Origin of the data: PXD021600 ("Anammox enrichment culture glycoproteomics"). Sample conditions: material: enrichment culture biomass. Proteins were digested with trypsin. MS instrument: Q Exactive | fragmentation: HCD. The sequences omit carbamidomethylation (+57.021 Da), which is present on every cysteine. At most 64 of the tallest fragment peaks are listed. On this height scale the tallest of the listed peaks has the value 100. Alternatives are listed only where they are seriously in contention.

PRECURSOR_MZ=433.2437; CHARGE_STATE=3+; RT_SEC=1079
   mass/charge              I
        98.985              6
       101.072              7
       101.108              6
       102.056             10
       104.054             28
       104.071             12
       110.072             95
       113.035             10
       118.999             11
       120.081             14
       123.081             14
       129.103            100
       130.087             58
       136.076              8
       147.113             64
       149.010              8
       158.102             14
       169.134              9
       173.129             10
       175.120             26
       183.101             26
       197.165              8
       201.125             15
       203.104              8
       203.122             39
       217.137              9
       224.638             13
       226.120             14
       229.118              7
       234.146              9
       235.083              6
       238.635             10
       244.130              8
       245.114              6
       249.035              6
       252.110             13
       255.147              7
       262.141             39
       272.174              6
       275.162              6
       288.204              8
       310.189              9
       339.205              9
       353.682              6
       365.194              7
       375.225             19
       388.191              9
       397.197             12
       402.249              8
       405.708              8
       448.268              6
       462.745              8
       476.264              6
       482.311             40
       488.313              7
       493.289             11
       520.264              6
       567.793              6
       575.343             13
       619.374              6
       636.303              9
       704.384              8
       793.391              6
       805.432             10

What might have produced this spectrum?
KLNHTESLLDK, 0.99

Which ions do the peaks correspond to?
[(101.108, "a1+"), (102.056, "Imm-E"), (110.072, "Imm-H"), (129.103, "y1-H2O+"), (130.087, "y1-NH3+"), (147.113, "y1+"), (173.129, "int(SL-CO)"), (201.125, "int(SL)"), (229.118, "int(LD)"), (238.635, "b4-NH3++"), (244.130, "y2-H2O+"), (245.114, "y2-NH3+"), (252.110, "int(NH)"), (262.141, "y2+"), (339.205, "b3-NH3+"), (353.682, "b6-NH3++"), (365.194, "int(LNH)"), (375.225, "y3+"), (397.197, "b7-NH3++"), (405.708, "b7++"), (462.745, "y8-H2O++"), (476.264, "b4-NH3+"), (488.313, "y4+"), (493.289, "b4+"), (567.793, "b10-NH3++"), (575.343, "y5+"), (704.384, "y6+"), (793.391, "b7-NH3+"), (805.432, "y7+")]